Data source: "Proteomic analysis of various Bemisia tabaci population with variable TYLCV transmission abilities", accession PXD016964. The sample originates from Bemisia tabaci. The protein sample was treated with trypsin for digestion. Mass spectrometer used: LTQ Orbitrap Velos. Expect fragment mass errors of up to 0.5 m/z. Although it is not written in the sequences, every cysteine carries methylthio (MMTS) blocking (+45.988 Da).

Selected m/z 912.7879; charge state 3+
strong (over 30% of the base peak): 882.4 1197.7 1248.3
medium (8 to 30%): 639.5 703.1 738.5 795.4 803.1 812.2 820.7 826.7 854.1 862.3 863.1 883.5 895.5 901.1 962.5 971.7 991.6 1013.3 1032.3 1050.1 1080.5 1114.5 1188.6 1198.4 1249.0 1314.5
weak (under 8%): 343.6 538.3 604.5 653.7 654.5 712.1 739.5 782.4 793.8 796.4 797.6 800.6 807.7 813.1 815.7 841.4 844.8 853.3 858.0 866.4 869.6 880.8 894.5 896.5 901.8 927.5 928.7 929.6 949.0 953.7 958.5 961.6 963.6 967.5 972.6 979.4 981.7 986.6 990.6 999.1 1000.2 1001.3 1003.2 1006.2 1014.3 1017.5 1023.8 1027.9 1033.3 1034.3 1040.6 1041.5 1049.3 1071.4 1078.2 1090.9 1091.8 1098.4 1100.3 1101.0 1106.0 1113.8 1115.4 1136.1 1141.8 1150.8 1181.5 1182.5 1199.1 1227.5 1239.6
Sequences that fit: {"LQTPAYGDLNHLVSLTMSGVTTCLR": 0.99}
Chemical formula: C117H194N32O37S3
Explained intensity: 44%
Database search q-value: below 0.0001
Source protein: Tubulin beta chain (BEMITA_LOCUS11244, A0A9P0F5G6)
Neutral mass: 2735.342 Da
Residues whose order the peaks leave open: L1-Q2, P4-Y6, G7-V13, T22-R25
Annotated peaks: 538.3 [y_4], 639.5 [y_5 +T], 738.5 [y_6 +V], 795.4 [y_7 +G], 882.4 [y_8 +S], 1013.3 [y_9 +M], 1114.5 [y_10 +T], 1227.5 [y_11 +L], 1314.5 [y_12 +S], 1032.3 [y_19(2+)], 1197.7 [y_22(2+) +PAY], 1248.3 [y_23(2+) +T], 812.2 [b_15(2+)], 862.3 [b_16(2+) +T], 971.7 [b_18(2+) +MS], 1188.6 [y_22-H2O(2+)], 703.1 [b_13-H2O(2+)], 803.1 [b_15-H2O(2+)], 962.5 [b_18-H2O(2+)], 739.5 [y_6 13C], 796.4 [y_7 13C], 883.5 [y_8 13C], 1014.3 [y_9 13C], 1115.4 [y_10 13C]